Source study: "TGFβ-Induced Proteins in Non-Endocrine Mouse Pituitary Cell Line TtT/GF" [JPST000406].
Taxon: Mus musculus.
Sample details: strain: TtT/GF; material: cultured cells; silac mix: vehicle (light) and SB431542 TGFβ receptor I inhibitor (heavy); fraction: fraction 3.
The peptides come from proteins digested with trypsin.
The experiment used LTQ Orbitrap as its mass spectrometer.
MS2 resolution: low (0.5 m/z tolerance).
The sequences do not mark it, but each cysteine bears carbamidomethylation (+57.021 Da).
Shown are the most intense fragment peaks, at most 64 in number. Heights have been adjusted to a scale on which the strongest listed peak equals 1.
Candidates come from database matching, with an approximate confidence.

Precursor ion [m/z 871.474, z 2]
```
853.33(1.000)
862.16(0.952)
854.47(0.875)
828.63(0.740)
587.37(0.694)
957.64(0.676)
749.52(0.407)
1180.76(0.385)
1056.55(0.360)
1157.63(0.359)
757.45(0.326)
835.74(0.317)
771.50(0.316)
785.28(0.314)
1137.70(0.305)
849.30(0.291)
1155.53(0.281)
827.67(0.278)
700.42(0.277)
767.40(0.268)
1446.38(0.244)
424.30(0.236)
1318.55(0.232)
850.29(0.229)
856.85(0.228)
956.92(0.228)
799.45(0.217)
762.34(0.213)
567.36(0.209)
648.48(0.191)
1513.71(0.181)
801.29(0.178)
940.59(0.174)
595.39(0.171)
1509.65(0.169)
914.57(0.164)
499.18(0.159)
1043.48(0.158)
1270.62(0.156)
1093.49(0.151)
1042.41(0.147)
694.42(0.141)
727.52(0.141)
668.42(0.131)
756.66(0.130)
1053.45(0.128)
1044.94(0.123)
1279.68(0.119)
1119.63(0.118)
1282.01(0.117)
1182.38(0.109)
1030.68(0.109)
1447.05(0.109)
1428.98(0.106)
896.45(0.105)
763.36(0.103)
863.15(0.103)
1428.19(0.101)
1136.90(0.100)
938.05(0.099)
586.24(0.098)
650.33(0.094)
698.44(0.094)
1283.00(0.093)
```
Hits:
  SILGTLTVEQIYQDR[Label:13C(6)]: firm
Elemental formula: C70[13C]6H126N20O26; Share of listed intensity explained: 41%; Protein: Flotillin-2 (Flot2, Q60634); Residues: 113-127
Ions assigned: 424.30 is y(3), 587.37 is y(4), 700.42 is y(5), 828.63 is y(6), 957.64 is y(7), 1056.55 is y(8), 1157.63 is y(9), 1270.62 is y(10), 771.50 is y(13)++, 785.28 is b(8), 914.57 is b(9), 1155.53 is b(11), 567.36 is b(6)-H2O, 668.42 is b(7)-H2O, 767.40 is b(8)-H2O, 896.45 is b(9)-H2O, 1137.70 is b(11)-H2O, 1428.98 is y(12) or b(13)-H2O, 862.16 is parent-H2O++